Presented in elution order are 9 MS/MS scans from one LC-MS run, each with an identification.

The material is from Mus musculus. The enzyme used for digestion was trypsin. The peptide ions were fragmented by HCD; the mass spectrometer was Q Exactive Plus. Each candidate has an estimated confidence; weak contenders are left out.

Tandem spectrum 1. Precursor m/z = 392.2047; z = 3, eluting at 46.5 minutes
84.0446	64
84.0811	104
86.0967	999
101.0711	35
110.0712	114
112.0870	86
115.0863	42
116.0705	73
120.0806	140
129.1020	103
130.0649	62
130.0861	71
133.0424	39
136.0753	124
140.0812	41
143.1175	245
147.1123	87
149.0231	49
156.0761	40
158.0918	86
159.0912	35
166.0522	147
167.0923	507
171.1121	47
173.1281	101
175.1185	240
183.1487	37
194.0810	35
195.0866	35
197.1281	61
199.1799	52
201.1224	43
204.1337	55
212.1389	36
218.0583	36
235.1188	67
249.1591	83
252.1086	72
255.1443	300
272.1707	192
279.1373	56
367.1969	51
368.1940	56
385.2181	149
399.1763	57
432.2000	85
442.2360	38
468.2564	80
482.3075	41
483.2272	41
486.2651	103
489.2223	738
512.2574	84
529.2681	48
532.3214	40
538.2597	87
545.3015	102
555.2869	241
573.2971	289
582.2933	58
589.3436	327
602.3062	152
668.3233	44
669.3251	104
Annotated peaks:
ion	m/z
imm. L/I	86.0967
imm. R-NH3	112.0870
imm. C(cam)	133.0424
internal LG-CO	143.1175
y1-NH3	158.0918
internal LG	171.1121
internal SL-CO	173.1281
y1	175.1185
internal SL	201.1224
internal GC(cam)	218.0583
y2-NH3	255.1443
y2	272.1707
b3-NH3	368.1940
b3	385.2181
y3	432.2000
b4-H2O	468.2564
b4	486.2651
y4	489.2223
a5	545.3015
b5-H2O	555.2869
b5	573.2971
y5	602.3062
Top hit: RLDTSLGC(cam)PR, 0.99
Mods: carbamidomethylation on C8 | Precursor mass error: -0.1 ppm | Bond coverage: 7 of 9 | Source protein: Methionine-R-sulfoxide reductase B2, mitochondrial (Msrb2, Q78J03) | Location: 125-134

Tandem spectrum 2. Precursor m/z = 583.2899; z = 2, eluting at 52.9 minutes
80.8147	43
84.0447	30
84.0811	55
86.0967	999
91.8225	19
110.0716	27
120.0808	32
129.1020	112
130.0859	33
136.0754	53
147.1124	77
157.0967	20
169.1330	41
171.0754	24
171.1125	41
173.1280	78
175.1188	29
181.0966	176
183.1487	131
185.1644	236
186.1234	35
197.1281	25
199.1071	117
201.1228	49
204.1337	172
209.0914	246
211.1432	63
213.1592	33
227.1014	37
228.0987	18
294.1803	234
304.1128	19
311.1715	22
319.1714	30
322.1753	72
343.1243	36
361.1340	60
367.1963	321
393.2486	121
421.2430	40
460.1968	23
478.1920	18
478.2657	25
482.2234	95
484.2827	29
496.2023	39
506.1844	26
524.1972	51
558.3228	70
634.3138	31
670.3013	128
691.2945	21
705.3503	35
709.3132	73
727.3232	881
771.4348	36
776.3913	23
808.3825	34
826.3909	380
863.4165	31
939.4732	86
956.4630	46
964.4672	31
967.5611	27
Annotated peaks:
ion	m/z
imm. E-H2O	84.0447
imm. K-NH3	84.0811
imm. L/I	86.0967
y1-H2O	129.1020
y1-NH3	130.0859
imm. Y	136.0754
y1	147.1124
internal VG	157.0967
internal PI-CO	183.1487
internal IV-CO	185.1644
y2-H2O	186.1234
a2	199.1071
y2	204.1337
b2-H2O	209.0914
internal PI	211.1432
internal IV	213.1592
b2	227.1014
internal STD	304.1128
b3-H2O	322.1753
internal GSTD	361.1340
y3	367.1963
b4-H2O	421.2430
b5-H2O	478.2657
y4	482.2234
y6	670.3013
y7-H2O	709.3132
y7	727.3232
y8-H2O	808.3825
y8	826.3909
y9	939.4732
Top hit: EPIVGSTDYGK, 0.99
Mods: none | Precursor mass error: -0.9 ppm | Bond coverage: 8 of 10 | Source protein: Spectrin alpha chain, non-erythrocytic 1 (Sptan1, P16546) | Location: 910-920

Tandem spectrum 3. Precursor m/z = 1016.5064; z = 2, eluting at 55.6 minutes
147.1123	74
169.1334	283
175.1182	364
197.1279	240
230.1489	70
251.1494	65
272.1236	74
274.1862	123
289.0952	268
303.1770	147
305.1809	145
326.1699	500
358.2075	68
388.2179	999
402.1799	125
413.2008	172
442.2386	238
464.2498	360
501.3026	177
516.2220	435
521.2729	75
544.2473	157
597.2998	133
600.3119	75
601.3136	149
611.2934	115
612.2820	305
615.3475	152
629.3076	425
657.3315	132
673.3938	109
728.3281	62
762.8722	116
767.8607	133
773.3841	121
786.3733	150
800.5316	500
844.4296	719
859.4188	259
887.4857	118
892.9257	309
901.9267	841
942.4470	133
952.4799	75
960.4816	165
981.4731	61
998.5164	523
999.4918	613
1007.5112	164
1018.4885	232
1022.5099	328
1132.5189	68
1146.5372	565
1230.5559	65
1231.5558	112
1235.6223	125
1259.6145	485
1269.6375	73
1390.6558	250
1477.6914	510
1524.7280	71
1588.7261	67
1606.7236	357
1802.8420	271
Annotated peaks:
ion	m/z
y1	147.1123
b2	230.1489
y3	305.1809
internal PVE	326.1699
internal PVES	413.2008
y4	442.2386
y6	600.3119
b7	773.3841
y9	859.4188
b18++	892.9257
y18++	901.9267
y10	960.4816
y11-H2O	999.4918
y12	1146.5372
y13	1259.6145
y14	1390.6558
y15	1477.6914
y16-H2O	1588.7261
y16	1606.7236
y18	1802.8420
Top hit: TKPVESMLEGTGTTSAHGTK, 0.99
Mods: none | Precursor mass error: +2.0 ppm | Bond coverage: 13 of 19 | Source protein: Solute carrier family 7 member 14 (Slc7a14, Q8BXR1) | Location: 29-48

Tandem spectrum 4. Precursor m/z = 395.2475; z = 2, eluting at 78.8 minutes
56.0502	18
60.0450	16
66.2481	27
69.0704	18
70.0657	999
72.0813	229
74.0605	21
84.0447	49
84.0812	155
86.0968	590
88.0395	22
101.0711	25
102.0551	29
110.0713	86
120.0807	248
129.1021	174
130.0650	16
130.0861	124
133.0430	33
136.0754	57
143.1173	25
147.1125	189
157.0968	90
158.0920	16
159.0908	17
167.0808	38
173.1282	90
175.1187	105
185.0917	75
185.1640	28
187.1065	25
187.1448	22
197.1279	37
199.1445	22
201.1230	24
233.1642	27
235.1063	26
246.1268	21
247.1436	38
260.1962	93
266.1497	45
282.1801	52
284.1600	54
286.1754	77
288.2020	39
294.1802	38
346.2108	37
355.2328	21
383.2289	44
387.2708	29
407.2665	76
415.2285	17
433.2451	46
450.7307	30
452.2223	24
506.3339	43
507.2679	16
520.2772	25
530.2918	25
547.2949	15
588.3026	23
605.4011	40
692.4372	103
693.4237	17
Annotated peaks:
ion	m/z
imm. S	60.0450
imm. P	70.0657
imm. V	72.0813
imm. K-NH3	84.0812
imm. L/I	86.0968
imm. F	120.0807
y1-H2O	129.1021
y1-NH3	130.0861
y1	147.1125
a2	157.0968
b2-H2O	167.0808
b2	185.0917
internal SV	187.1065
internal VV	199.1445
internal VF	247.1436
y2	260.1962
b3-H2O	266.1497
b3	284.1600
internal SVV	286.1754
internal VVF	346.2108
a4	355.2328
b4	383.2289
y3	407.2665
internal SVVF	433.2451
y4	506.3339
b5	530.2918
y5	605.4011
y6	692.4372
Top hit: PSVVFLK, 0.90
Mods: none | Precursor mass error: +1.0 ppm | Bond coverage: 6 of 6

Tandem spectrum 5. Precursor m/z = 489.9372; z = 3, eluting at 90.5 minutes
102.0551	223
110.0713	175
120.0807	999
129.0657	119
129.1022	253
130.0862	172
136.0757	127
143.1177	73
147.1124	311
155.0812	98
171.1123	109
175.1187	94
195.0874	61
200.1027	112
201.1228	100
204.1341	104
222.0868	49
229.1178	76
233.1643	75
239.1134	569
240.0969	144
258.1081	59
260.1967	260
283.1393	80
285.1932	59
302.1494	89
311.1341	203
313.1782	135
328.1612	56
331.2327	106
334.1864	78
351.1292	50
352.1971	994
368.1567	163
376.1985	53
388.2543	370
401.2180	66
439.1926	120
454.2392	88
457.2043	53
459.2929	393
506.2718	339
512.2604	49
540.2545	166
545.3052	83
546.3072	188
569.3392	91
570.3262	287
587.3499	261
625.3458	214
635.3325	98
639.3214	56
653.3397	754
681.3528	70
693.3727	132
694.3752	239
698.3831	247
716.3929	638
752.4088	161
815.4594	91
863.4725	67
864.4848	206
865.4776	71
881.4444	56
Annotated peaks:
ion	m/z
imm. E	102.0551
imm. H	110.0713
imm. F	120.0807
internal AG	129.0657
y1-H2O	129.1022
y1-NH3	130.0862
y1	147.1124
internal PG	155.0812
internal QA	200.1027
internal VE-CO	201.1228
internal VE	229.1178
b2	239.1134
internal EQ-H2O	240.0969
internal EQ	258.1081
y2	260.1967
internal PGF	302.1494
internal QAGA	328.1612
y3	331.2327
b3-H2O	334.1864
b3	352.1971
y4	388.2543
internal PGFV	401.2180
y5	459.2929
b5	506.2718
y6-NH3	570.3262
y6	587.3499
a6	625.3458
b6-H2O	635.3325
b6	653.3397
y7-H2O	698.3831
y7	716.3929
b7	752.4088
y8	815.4594
b8	881.4444
Top hit: THLPGFVEQAGALK, 0.99
Mods: none | Precursor mass error: +1.1 ppm | Bond coverage: 11 of 13 | Source protein: Peroxiredoxin-5, mitochondrial (Prdx5, P99029) | Location: 99-112

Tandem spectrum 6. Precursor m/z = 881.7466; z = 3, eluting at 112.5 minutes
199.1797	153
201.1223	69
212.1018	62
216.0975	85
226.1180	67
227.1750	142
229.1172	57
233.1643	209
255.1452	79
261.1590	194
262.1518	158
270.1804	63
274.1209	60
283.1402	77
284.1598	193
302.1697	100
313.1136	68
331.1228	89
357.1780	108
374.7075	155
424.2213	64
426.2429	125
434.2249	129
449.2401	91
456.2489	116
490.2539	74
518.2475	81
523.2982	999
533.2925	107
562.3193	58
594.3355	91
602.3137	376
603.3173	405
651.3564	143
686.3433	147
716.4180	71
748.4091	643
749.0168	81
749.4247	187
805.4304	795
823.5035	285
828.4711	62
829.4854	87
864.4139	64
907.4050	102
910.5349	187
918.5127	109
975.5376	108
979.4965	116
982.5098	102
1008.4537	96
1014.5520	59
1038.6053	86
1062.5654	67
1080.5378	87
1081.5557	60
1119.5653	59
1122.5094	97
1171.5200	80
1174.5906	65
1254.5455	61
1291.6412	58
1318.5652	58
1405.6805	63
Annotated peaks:
ion	m/z
internal LS	201.1223
internal GPG	212.1018
internal PGA	226.1180
internal LF-CO	233.1643
y2-NH3	255.1452
internal LF	261.1590
y5++	262.1518
internal GPGA	283.1402
b3-H2O	284.1598
b3	302.1697
y8++	374.7075
y4	426.2429
b4	449.2401
y5	523.2982
b5	562.3193
y6	594.3355
y7	651.3564
y8	748.4091
y9	805.4304
y10	918.5127
y11	975.5376
y12	1062.5654
y25++	1171.5200
y15	1291.6412
Top hit: STLFLSTDAGDEDGGDSGLGPGAPPGPR, 0.90
Mods: none | Precursor mass error: +3.2 ppm | Bond coverage: 13 of 27 | Source protein: SH3 and multiple ankyrin repeat domains protein 1 (Shank1, D3YZU1) | Location: 1258-1285

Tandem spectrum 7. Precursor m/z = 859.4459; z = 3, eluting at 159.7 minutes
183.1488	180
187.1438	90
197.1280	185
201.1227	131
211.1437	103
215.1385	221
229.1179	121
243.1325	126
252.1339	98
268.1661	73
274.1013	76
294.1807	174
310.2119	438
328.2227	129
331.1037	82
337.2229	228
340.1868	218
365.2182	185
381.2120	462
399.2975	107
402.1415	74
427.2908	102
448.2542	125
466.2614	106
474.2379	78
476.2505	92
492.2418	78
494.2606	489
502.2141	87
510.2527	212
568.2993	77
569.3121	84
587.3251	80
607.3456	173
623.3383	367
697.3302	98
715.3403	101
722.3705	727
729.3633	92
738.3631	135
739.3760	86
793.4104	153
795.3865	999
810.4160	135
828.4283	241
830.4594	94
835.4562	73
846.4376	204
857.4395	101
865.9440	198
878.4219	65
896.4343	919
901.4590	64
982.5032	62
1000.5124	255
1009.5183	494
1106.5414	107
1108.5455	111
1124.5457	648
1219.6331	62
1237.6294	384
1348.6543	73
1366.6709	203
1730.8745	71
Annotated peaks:
ion	m/z
internal PL-CO	183.1488
a2	187.1438
b2-H2O	197.1280
internal LD-CO	201.1227
internal PL	211.1437
b2	215.1385
internal LD	229.1179
internal LE	243.1325
internal PGP	252.1339
internal GPL	268.1661
internal TGD	274.1013
y2	294.1807
b3-H2O	310.2119
b3	328.2227
internal PLE	340.1868
internal PGPL	365.2182
y3	381.2120
a4	399.2975
b4	427.2908
internal TLVC(cam)	474.2379
y4-H2O	492.2418
internal PGPLE	494.2606
y4	510.2527
internal PLELD	568.2993
b5-H2O	569.3121
b5	587.3251
internal PGPLEL	607.3456
y5	623.3383
y6	738.3631
y7	795.3865
b8-H2O	828.4283
b8	846.4376
y16++	865.9440
y8-H2O	878.4219
y8	896.4343
y17++	901.4590
b10-H2O	982.5032
b10	1000.5124
y9	1009.5183
y10-H2O	1106.5414
y10	1124.5457
y11	1237.6294
y12-H2O	1348.6543
y12	1366.6709
y16	1730.8745
Top hit: LTLVC(cam)STAPGPLELDLTGDLESFK, 0.99
Mods: carbamidomethylation on C5 | Precursor mass error: +2.6 ppm | Bond coverage: 18 of 23 | Source protein: Rho GDP-dissociation inhibitor 1 (Arhgdia, Q99PT1) | Location: 75-98

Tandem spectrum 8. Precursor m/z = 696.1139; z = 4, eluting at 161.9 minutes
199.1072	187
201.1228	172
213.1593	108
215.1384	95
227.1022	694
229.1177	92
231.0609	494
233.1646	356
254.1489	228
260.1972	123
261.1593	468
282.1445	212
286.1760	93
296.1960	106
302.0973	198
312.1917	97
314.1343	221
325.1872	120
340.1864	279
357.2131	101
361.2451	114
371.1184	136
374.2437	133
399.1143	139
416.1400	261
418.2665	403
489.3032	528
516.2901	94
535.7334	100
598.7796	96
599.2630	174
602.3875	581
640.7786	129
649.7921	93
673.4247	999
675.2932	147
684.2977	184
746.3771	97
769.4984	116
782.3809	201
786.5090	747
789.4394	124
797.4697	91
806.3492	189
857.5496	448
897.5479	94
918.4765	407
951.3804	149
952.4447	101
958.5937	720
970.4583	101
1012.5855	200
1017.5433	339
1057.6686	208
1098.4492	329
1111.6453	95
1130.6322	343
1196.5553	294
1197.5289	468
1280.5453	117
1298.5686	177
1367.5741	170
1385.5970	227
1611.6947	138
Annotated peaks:
ion	m/z
y4-NH3++	201.1228
y2	260.1972
internal TAL	286.1760
internal SPE	314.1343
internal PEI	340.1864
internal TALA	357.2131
y3	361.2451
y4	418.2665
y5	489.3032
y6	602.3875
b12-NH3++	640.7786
y7	673.4247
b13-NH3++	684.2977
y8	786.5090
y23+++	789.4394
y9	857.5496
y10	958.5937
y11	1057.6686
b12-NH3	1280.5453
Top hit: NDANPETHAFVTSPEIVTALAIAGTLK with an M+1 precursor, 0.90
Mods: none | Bond coverage: 11 of 26

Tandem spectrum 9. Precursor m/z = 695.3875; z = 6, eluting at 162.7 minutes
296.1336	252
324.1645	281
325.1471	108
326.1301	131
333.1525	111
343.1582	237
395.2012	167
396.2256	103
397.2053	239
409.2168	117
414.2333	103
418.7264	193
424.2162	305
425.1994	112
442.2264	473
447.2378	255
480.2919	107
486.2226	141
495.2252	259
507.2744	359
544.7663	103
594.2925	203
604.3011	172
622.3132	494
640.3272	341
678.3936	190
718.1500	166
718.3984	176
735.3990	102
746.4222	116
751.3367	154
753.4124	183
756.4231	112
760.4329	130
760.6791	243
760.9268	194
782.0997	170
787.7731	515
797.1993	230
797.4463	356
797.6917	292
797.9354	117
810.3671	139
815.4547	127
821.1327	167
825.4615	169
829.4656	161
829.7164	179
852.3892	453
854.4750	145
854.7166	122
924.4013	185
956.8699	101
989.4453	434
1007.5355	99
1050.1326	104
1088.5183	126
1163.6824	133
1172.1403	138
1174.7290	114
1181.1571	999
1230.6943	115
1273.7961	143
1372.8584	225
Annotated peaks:
ion	m/z
internal ASH	296.1336
internal SHV	324.1645
b3-H2O	325.1471
b3-NH3	326.1301
internal GAFG	333.1525
b3	343.1582
internal ASHV	395.2012
internal LASH	409.2168
a4	414.2333
b4-H2O	424.2162
b4-NH3	425.1994
b4	442.2264
y9-H2O++	486.2226
y9++	495.2252
y5	507.2744
y10++	544.7663
y11++	594.2925
y6-H2O	604.3011
y6	622.3132
b6	640.3272
b7-H2O	735.3990
y7	751.3367
b7	753.4124
y22+++	787.7731
y8	852.3892
b8	854.4750
y27+++	956.8699
y9	989.4453
y10	1088.5183
y22-H2O++	1172.1403
y22++	1181.1571
y23++	1230.6943
Top hit: QVDVPTLTGAFGILASHVPTLQVLRPGLVVVHTEDGTTTK, 0.90
Mods: none | Precursor mass error: +1.8 ppm | Bond coverage: 15 of 39 | Source protein: ATP synthase F(1) complex subunit delta, mitochondrial (Atp5f1d, Q9D3D9) | Location: 57-96